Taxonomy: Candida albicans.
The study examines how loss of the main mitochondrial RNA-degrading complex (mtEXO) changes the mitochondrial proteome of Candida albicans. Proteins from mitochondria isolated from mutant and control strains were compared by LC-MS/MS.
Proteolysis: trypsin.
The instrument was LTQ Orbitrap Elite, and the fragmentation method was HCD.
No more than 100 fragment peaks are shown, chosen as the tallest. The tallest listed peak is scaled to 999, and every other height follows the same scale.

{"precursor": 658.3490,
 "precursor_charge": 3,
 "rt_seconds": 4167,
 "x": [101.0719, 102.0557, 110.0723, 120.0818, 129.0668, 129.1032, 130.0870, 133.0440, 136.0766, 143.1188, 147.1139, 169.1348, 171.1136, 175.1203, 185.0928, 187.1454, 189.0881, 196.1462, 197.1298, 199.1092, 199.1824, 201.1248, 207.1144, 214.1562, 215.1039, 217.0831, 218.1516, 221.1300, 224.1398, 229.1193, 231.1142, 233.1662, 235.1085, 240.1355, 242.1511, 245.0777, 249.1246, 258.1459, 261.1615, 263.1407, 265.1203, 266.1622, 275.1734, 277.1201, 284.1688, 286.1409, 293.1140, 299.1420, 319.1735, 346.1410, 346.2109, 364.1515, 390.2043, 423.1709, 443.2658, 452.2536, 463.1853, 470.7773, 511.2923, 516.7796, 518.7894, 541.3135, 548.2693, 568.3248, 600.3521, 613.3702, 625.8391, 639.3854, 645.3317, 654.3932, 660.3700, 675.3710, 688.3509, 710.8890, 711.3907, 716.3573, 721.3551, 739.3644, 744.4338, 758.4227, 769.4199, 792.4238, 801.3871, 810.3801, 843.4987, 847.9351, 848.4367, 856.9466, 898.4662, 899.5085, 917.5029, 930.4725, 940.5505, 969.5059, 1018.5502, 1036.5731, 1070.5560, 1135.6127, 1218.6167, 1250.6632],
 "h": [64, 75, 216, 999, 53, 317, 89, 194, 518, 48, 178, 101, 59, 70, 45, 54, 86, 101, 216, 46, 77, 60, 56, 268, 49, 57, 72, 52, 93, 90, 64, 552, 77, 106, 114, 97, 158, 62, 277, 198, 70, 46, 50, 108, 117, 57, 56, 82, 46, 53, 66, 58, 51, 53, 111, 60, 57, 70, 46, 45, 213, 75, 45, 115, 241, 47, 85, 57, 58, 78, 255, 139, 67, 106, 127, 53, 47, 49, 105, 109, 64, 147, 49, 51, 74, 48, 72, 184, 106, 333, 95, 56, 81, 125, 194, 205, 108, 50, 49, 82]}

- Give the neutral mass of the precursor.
  First m/z − 1.00728, then × 3: 1972.025 Da.

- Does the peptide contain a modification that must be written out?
  None to report.

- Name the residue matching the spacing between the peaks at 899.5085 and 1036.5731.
  Difference 137.0646, in line with histidine (H) (residue mass 137.0589).

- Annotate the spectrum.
  y1 175.1203 | y3 319.1735 | y6 600.3521 | y9 899.5085 | y10 1036.5731 | y10++ 518.7894 | y11++ 568.3248 | y12 1250.6632 | y12++ 625.8391 | y13++ 675.3710 | y14++ 710.8890 | y15++ 792.4238 | y16++ 856.9466 | y17++ 930.4725 | b2 261.1615 | b3 390.2043 | y10-H2O 1018.5502 | y16-NH3++ 848.4367 | b16-NH3++ 847.9351 | a2 233.1662 | int AV-CO 143.1188 | int AV 171.1136 | int YA-CO 207.1144 | int VD 215.1039 | int YA 235.1085 | int LGS-H2O 240.1355 | int FE-CO 249.1246 | int LGS 258.1459 | int EY-CO 265.1203 | int FE 277.1201 | int AVD 286.1409 | int EY 293.1140 | int EYA-H2O 346.1410 | int EYA 364.1515 | immonium E 102.0557 | immonium H 110.0723 | immonium F 120.0818 | immonium Y 136.0766 | y14++ 13C 711.3907

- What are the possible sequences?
  LFEYAVDVHGNKPALGSR (0.99)
Another precursor seems to contribute: QLIDEGTFTAEDIKEHK, 3+, precursor 658.67. Ions: y1 147.1139 | b2 242.1511 | y4 541.3135 | y5 654.3932 | y6 769.4199 | y7 898.4662 | y8 969.5059 | y9 1070.5560